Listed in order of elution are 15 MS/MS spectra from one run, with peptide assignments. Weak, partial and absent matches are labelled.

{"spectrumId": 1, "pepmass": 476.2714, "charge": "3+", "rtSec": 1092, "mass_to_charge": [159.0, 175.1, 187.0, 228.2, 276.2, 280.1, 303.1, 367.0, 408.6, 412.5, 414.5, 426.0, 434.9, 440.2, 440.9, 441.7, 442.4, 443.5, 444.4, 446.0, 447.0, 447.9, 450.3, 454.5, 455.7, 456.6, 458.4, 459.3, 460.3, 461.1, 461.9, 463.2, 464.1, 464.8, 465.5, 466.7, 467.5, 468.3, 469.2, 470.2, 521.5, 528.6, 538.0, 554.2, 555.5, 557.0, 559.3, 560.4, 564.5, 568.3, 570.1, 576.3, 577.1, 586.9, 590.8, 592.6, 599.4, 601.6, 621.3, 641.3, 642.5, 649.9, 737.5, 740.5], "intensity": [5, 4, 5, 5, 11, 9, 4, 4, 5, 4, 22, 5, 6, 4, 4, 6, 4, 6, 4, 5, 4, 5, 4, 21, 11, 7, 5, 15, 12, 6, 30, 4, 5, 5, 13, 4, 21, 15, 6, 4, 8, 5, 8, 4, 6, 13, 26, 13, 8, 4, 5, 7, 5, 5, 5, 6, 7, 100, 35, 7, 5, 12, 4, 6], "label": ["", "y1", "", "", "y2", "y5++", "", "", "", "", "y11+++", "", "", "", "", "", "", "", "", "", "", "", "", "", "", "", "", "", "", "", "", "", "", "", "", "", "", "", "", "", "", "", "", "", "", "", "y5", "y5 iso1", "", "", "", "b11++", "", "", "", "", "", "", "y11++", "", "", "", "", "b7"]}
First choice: SVK(cam)APTVKPGETR
Confidence: 0.35
Lower-ranked matches: (cam)-SVKAPTVKPGETR - 0.35
These differ only in where the modification sits.

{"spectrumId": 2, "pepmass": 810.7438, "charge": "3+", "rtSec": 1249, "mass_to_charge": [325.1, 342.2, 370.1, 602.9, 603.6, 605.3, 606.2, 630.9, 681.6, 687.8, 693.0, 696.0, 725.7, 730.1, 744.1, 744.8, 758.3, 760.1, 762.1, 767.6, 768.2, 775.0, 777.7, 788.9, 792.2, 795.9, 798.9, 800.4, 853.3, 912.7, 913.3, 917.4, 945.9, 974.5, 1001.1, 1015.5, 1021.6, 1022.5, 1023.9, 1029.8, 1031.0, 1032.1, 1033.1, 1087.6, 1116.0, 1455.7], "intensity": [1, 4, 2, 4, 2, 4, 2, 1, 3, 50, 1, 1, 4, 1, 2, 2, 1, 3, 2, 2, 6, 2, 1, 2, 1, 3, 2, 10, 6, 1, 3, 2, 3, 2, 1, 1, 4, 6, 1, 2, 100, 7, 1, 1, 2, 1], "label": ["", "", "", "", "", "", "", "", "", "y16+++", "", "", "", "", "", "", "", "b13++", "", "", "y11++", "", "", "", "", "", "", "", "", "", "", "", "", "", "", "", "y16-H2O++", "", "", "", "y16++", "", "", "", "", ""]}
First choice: NGQALLALDK(carb)QWHLGC(cam)FKC(cam)K
Confidence: 0.30
Lower-ranked matches: DNRHVYEGKDGAIEDIITDLR selected as M+1 - 0.10
Different peptides fit this precursor.

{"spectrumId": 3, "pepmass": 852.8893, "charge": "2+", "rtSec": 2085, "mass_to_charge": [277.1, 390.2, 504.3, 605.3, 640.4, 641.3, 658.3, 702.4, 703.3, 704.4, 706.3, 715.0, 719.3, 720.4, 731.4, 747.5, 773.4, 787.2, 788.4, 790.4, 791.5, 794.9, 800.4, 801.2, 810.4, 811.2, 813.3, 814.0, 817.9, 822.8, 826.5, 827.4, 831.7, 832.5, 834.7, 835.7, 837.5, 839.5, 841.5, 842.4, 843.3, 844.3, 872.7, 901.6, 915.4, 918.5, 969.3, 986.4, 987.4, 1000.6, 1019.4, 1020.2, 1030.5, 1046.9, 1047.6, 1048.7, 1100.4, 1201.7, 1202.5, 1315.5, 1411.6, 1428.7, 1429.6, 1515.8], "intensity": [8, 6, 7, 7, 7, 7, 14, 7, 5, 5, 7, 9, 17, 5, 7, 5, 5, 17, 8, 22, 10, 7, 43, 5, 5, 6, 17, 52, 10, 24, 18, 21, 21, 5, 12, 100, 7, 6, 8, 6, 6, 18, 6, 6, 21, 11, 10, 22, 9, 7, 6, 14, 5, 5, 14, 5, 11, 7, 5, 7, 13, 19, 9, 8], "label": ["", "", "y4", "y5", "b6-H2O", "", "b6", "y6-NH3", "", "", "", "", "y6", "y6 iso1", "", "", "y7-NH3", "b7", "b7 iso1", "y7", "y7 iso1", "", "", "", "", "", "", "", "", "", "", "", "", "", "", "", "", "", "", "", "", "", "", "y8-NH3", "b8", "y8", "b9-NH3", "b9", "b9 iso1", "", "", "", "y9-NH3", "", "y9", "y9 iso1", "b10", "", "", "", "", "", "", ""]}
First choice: QAEEAEEQANTQ(deam)LSR
Confidence: 0.90
Mods: deamidation on Q12 | Precursor mass error: +2.5 ppm | Explained intensity: 30% | Bond coverage: 6 of 14 | Taxon: Mus musculus

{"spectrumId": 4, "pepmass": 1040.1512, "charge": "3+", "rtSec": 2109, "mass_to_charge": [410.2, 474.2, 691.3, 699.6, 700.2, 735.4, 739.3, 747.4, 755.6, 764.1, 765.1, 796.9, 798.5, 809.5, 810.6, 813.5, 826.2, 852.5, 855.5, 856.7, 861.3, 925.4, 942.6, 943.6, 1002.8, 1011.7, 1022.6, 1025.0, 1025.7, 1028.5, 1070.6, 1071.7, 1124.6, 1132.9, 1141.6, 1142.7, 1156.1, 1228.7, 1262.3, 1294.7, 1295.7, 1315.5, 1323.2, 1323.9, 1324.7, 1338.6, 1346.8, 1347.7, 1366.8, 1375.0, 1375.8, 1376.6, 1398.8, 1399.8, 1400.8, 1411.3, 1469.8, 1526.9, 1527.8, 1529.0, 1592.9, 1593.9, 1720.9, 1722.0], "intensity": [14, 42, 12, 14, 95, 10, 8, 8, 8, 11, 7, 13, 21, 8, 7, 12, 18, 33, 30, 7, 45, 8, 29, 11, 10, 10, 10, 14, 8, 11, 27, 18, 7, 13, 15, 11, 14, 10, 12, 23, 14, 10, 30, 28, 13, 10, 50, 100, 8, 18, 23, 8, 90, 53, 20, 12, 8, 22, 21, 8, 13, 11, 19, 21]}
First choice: unidentified

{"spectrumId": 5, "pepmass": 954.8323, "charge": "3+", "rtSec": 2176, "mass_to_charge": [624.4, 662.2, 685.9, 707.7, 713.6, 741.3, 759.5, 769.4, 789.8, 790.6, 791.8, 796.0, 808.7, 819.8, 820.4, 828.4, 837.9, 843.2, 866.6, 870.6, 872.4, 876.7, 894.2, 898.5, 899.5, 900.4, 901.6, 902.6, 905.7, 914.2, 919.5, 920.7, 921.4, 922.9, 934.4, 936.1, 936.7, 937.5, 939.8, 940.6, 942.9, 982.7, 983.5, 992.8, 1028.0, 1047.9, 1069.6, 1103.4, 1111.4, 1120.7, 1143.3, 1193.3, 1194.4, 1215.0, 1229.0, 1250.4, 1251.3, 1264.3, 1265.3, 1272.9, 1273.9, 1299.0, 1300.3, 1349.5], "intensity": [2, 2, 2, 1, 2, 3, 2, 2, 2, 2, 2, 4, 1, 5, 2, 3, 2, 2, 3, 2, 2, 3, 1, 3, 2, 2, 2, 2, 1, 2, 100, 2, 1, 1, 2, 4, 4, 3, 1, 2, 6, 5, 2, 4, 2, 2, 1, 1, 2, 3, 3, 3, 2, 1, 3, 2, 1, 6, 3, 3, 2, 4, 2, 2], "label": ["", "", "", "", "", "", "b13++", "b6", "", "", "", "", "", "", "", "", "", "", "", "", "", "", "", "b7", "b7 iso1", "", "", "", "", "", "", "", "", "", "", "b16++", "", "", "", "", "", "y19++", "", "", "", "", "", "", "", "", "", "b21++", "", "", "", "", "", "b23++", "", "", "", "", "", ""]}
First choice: LQRLEEEHRAALAHSEIATTQAASTK selected as M+1
Confidence: 0.35

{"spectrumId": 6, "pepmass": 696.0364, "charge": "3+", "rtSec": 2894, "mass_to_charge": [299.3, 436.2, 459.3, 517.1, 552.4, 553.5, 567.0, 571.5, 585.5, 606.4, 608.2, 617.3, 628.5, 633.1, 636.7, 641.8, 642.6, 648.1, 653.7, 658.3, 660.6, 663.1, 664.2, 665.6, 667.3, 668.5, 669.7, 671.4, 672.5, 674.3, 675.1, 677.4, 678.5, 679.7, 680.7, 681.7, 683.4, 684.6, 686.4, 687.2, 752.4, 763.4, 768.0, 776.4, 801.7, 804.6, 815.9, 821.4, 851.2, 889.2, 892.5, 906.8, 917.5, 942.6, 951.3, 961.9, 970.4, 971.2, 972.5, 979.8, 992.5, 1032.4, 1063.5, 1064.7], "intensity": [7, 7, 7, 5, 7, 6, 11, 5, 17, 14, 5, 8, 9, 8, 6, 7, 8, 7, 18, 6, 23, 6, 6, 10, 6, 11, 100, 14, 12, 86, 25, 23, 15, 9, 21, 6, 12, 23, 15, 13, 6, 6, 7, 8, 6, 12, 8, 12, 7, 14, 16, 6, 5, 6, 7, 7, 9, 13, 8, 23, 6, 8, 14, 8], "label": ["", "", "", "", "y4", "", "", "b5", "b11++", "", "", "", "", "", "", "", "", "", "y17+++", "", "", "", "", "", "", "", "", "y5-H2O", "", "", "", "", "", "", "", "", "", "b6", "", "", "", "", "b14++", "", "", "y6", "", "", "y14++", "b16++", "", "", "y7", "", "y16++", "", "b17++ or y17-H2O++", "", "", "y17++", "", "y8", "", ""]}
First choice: KGAEK(cam)LLGSLDIDHNQYK
Confidence: 0.55
Lower-ranked matches: (cam)-KGAEKLLGSLDIDHNQYK - 0.15; KGAE(cam)KLLGSLDIDHNQYK - 0.10; K(cam)GAEKLLGSLDIDHNQYK - 0.05
These differ only in where the modification sits.

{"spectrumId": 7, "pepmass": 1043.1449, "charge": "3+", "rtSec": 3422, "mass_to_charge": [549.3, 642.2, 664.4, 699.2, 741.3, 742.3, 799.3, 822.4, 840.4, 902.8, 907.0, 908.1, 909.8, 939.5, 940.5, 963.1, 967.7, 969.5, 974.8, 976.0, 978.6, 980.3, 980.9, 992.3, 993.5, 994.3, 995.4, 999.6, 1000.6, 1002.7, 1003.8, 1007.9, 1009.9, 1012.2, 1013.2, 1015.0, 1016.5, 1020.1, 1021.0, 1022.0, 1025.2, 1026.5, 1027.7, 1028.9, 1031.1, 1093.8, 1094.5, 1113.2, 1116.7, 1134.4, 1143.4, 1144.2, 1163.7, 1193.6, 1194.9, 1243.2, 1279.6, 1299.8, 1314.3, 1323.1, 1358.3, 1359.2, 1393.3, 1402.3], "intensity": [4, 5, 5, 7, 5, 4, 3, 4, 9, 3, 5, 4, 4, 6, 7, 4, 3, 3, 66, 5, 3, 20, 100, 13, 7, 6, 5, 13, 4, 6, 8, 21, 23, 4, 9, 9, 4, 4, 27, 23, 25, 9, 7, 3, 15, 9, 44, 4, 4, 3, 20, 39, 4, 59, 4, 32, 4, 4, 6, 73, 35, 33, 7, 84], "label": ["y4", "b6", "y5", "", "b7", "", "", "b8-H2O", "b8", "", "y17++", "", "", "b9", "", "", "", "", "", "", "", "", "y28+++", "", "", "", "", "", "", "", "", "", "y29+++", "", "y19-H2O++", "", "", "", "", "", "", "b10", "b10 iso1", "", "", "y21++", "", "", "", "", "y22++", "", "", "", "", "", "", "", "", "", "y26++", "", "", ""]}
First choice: VSHSAC(cam)VVVSGTESEAESSSGGELDDAFRR selected as M+2
Confidence: 0.90
Mods: carbamidomethylation on C6 | Explained intensity: 26% | Bond coverage: 11 of 29 | Taxon: Mus musculus

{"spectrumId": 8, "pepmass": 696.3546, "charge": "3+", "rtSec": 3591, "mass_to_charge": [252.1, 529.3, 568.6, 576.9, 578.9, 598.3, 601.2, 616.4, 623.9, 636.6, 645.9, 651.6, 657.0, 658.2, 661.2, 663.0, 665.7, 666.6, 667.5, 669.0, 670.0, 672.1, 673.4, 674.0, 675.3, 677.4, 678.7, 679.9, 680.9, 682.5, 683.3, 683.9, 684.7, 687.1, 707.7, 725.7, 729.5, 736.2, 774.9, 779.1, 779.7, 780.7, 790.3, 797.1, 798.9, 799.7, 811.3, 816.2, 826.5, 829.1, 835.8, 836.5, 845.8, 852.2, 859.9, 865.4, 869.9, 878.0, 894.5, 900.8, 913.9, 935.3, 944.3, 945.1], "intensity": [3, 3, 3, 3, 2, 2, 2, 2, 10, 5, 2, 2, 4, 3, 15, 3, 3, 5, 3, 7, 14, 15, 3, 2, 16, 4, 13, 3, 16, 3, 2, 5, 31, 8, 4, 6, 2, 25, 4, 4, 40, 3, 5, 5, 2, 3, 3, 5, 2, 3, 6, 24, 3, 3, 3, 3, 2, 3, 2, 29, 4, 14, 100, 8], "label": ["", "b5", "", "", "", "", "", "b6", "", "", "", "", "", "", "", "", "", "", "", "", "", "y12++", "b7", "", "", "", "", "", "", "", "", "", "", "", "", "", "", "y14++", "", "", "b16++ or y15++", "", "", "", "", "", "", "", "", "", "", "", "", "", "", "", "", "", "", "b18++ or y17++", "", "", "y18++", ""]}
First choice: AQSELSGAADEAARAEIQ(deam)IR
Confidence: 0.30
Lower-ranked matches: AQSELSGAADEAARAEIQIR selected as M+1 - 0.15; AQ(deam)SELSGAADEAARAEIQIR - 0.10

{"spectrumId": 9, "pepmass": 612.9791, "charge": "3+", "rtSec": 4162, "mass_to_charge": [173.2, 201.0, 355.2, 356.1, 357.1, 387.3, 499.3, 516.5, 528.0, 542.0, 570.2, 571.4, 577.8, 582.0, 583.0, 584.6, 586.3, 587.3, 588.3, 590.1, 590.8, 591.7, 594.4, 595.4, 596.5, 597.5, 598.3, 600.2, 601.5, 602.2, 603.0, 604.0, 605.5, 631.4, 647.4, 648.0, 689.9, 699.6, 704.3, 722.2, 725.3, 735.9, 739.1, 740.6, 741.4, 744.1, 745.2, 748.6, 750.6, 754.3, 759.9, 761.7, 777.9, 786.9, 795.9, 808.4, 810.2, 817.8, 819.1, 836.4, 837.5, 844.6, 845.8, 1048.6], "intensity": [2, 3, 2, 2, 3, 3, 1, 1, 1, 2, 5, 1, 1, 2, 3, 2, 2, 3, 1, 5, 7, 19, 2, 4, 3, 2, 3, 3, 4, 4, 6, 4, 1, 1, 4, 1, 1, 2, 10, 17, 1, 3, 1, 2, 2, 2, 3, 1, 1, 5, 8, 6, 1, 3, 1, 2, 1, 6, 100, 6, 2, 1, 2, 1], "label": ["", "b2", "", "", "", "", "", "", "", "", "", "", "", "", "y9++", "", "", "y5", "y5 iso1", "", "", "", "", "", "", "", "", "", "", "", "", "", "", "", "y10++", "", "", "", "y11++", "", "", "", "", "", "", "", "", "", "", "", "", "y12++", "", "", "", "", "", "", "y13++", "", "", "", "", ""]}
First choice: SIDDLEDE(cam)LYAQKLK
Confidence: 0.45
Lower-ranked matches: SIDDLED(cam)ELYAQKLK - 0.20; SIDDLE(cam)DELYAQKLK - 0.05
These differ only in where the modification sits.

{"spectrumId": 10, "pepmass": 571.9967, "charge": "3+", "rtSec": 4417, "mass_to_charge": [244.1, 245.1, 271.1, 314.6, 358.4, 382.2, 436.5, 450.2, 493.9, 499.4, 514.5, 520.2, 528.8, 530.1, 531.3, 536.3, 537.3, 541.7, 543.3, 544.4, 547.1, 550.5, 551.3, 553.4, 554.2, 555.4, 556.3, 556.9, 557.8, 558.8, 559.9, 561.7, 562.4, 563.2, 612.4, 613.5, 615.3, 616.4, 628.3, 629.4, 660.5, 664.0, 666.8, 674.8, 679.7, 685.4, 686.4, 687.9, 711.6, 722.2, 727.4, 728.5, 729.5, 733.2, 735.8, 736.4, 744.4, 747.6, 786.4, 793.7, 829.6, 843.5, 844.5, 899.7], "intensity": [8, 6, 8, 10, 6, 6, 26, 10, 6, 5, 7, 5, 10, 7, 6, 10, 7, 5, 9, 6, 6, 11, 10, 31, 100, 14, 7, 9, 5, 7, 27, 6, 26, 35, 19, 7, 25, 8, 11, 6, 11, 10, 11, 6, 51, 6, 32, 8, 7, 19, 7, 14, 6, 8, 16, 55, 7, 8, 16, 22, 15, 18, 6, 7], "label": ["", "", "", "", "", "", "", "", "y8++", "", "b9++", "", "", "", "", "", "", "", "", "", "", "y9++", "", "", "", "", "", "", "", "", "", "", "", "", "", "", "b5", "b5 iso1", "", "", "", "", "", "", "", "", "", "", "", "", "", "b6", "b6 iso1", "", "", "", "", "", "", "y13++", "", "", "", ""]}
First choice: QLEDELVSLQK(carb)KLK
Confidence: 0.45
Lower-ranked matches: QLEDELVSLQKK(carb)LK - 0.30
These differ only in where the modification sits.

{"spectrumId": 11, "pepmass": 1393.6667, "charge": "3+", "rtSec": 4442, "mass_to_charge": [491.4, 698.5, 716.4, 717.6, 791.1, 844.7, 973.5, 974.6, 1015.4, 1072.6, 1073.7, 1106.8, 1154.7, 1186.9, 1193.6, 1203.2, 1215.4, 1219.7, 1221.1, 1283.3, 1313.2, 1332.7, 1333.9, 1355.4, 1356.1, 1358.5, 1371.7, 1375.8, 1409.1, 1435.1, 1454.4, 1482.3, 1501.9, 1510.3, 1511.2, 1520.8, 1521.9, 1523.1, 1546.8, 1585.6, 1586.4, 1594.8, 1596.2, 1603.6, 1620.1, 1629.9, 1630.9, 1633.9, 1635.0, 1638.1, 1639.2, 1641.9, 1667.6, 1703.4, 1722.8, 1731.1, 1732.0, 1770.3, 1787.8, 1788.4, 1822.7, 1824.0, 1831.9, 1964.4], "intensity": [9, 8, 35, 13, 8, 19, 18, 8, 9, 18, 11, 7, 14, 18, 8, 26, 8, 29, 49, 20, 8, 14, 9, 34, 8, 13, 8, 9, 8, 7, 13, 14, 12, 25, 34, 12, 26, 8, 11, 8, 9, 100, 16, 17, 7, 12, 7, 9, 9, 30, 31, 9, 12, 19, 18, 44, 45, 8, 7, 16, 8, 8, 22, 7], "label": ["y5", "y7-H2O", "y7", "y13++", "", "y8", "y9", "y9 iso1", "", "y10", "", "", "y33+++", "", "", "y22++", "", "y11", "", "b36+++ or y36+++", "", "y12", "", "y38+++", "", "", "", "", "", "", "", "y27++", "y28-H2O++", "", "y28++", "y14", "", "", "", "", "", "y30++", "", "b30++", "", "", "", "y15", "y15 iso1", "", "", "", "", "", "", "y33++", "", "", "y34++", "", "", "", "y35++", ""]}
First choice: DSEWSLGESPAGGEEQDKQN(deam)ANSQLSTLFVEKPQTGSVK
Confidence: 0.35
Lower-ranked matches: DSEWSLGESPAGGEEQDKQNAN(deam)SQLSTLFVEKPQTGSVK - 0.30; DSEWSLGESPAGGEEQDKQNANSQ(deam)LSTLFVEKPQTGSVK - 0.15; DSEWSLGESPAGGEEQDKQ(deam)NANSQLSTLFVEKPQTGSVK - 0.15
These differ only in where the modification sits.
Taxon: Mus musculus

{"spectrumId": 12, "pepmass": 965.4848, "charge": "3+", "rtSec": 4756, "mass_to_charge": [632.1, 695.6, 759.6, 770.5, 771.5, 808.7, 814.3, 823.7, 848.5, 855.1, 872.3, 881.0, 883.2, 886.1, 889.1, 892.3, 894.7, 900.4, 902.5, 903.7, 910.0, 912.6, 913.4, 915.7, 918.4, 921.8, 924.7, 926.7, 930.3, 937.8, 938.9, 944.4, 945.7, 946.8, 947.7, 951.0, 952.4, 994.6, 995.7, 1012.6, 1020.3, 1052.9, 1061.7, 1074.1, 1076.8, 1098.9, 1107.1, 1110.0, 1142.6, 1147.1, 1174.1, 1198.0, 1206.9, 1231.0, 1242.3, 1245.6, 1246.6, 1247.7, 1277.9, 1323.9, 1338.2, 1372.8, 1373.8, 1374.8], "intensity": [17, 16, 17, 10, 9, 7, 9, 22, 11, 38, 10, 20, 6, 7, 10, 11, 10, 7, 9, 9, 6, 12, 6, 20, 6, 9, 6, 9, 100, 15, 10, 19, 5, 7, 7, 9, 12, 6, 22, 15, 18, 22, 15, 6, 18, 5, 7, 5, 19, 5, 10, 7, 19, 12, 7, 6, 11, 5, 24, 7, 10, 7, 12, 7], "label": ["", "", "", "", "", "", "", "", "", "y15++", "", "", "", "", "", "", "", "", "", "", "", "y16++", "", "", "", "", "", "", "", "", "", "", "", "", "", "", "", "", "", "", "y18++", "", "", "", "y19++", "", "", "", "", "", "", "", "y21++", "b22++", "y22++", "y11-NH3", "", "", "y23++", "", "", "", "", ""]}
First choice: LVQAAQ(deam)MLQSDPYSVPARDYLIDGSR
Confidence: 0.55
Lower-ranked matches: LVQAAQMLQ(deam)SDPYSVPARDYLIDGSR - 0.10
These differ only in where the modification sits.

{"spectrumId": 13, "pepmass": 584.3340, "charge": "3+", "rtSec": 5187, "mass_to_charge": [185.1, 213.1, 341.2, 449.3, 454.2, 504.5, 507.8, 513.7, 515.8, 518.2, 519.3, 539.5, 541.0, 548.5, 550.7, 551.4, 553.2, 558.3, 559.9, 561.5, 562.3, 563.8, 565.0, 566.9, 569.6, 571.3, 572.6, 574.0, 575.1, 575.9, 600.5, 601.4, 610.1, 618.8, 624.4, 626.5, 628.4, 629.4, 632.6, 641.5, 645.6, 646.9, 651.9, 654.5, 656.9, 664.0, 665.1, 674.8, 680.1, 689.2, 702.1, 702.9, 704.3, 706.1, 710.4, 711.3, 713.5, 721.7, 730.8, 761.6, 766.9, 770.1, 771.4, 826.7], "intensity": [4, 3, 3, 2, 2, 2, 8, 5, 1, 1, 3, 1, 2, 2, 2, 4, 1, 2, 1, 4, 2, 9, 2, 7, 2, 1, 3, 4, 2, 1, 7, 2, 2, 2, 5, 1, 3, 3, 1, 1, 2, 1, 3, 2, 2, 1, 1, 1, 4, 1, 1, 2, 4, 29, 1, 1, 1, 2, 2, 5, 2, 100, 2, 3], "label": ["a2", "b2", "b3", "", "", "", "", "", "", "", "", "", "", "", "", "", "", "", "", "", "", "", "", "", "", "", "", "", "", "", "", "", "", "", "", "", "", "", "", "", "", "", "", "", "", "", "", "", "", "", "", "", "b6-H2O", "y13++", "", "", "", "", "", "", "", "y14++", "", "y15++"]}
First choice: VIQYFAVIAAIGDRSK
Confidence: 0.85
Mods: none | Precursor mass error: +1.4 ppm | Explained intensity: 50% | Bond coverage: 3 of 15

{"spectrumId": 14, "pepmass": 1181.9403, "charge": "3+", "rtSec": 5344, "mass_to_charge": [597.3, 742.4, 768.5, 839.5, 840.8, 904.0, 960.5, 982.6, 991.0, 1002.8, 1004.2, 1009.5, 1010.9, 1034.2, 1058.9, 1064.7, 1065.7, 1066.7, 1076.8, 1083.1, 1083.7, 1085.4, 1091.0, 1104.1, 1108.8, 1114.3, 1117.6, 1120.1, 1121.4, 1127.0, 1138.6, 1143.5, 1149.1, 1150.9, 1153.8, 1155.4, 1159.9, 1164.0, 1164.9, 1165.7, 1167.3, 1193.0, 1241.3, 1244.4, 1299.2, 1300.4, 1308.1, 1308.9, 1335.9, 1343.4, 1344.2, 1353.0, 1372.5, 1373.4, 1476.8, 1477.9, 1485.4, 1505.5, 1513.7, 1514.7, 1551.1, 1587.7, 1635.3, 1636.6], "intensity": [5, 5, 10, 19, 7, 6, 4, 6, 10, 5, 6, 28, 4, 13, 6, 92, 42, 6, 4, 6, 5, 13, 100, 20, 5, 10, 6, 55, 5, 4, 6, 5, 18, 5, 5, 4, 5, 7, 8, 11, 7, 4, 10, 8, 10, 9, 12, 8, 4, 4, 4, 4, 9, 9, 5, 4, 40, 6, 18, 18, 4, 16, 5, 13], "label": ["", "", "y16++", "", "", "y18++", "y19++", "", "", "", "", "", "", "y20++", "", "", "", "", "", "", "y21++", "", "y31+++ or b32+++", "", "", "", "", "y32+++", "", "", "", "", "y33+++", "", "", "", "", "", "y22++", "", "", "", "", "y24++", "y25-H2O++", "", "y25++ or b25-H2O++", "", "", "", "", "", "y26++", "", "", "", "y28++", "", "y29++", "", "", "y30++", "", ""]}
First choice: VSSPFGPQEQSAYVFIRDAAAEKPGAPGSPLN(deam)VR
Confidence: 0.15
Lower-ranked matches: VSSPFGPQEQSAYVFIR(cit)DAAAEKPGAPGSPLNVR - 0.10
These differ only in where the modification sits.

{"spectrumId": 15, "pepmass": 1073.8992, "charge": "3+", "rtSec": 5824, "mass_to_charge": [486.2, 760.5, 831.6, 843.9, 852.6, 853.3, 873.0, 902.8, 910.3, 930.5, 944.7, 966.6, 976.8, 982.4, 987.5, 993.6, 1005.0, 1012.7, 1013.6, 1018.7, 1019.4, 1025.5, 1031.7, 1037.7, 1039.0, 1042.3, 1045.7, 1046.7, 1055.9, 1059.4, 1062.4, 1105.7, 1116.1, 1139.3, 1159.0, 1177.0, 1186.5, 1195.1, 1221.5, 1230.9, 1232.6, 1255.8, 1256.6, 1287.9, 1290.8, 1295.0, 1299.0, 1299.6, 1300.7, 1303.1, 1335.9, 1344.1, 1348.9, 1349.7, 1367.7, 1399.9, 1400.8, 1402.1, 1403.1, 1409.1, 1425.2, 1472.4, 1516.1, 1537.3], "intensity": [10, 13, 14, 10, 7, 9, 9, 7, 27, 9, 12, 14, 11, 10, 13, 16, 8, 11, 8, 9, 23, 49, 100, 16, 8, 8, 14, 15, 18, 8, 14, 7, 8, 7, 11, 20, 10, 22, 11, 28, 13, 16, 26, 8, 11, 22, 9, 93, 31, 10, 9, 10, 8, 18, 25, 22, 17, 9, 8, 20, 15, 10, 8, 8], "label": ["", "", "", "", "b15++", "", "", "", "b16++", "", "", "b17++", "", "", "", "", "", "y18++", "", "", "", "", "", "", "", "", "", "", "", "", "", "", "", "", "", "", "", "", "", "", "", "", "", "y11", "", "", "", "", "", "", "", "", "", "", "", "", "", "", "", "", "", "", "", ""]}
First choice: SMFTFVEKPKVTPNPDLLDLVQTADEKR selected as M+1
Confidence: 0.50

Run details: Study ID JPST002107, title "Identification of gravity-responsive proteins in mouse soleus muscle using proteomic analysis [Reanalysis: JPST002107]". This one is from Mus musculus. Proteins were digested with trypsin. Acquisition details: instrument LTQ Orbitrap Elite, fragmentation CID. MS2 resolution: low (0.5 m/z tolerance).